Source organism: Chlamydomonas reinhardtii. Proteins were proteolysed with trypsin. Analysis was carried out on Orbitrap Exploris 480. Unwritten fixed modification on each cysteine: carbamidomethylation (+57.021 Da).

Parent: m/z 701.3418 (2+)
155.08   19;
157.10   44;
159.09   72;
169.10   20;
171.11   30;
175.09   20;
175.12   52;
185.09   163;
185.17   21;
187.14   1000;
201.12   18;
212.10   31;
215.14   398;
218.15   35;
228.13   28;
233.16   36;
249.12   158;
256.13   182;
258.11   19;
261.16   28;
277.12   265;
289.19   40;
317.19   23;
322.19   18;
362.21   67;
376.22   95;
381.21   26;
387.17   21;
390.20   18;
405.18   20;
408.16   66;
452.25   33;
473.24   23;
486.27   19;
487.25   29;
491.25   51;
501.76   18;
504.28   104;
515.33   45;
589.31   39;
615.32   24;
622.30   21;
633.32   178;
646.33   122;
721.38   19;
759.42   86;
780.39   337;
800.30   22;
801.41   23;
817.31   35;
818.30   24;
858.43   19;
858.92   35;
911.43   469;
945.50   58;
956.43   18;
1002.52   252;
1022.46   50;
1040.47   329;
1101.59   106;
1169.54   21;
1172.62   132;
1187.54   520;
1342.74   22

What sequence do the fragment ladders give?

A neutral mass of 1400.669 Da follows from the precursor at m/z 701.3418 with charge 2+.

y series, reading in from the C-terminus, initial value water plus a proton (19.018):
y2 218.15: +199.13 = a gap, perhaps A + K
y3 289.19: +71.04 = A
y4 376.22: +87.03 = S
y5 504.28: +128.06 = Q
y6 633.32: +129.04 = E
y7 780.39: +147.07 = F
y8 911.43: +131.04 = M
y9 1040.47: +129.04 = E
y10 1187.54: +147.07 = F
From the final y ion to the full peptide (MH+): 214.14 = a gap, perhaps L/I + T

b series, read from the N-terminus, beginning at a proton (1.007):
b2 215.14: +214.13 = a gap, perhaps L/I + T
b3 362.21: +147.07 = F
b4 491.25: +129.04 = E

Partial sequence: [gap 214.13]FEMFEQSA[gap 199.13].

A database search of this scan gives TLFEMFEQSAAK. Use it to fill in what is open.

- TL: calculated 214.132, observed 214.13
- AK: calculated 199.132, observed 199.13
The whole peptide comes to 1400.665 Da, against 1400.669 measured.

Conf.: very high, 99%
Interpreted peaks: 218.15 is y(2) | 289.19 is y(3) | 376.22 is y(4) | 504.28 is y(5) | 633.32 is y(6) | 780.39 is y(7) | 911.43 is y(8) | 1040.47 is y(9) | 1187.54 is y(10) | 215.14 is b(2) | 362.21 is b(3) | 491.25 is b(4) | 201.12 is y(2)-NH3 | 486.27 is y(5)-H2O | 487.25 is y(5)-NH3 | 615.32 is y(6)-H2O | 1022.46 is y(9)-H2O | 1169.54 is y(10)-H2O | 473.24 is b(4)-H2O | 187.14 is a(2) | 233.16 is internal-LF-CO | 249.12 is internal-FE-CO | 258.11 is internal-EQ | 261.16 is internal-LF | 277.12 is internal-FE | 387.17 is internal-FEQ-H2O | 390.20 is internal-LFE | 405.18 is internal-FEQ | 408.16 is internal-FEM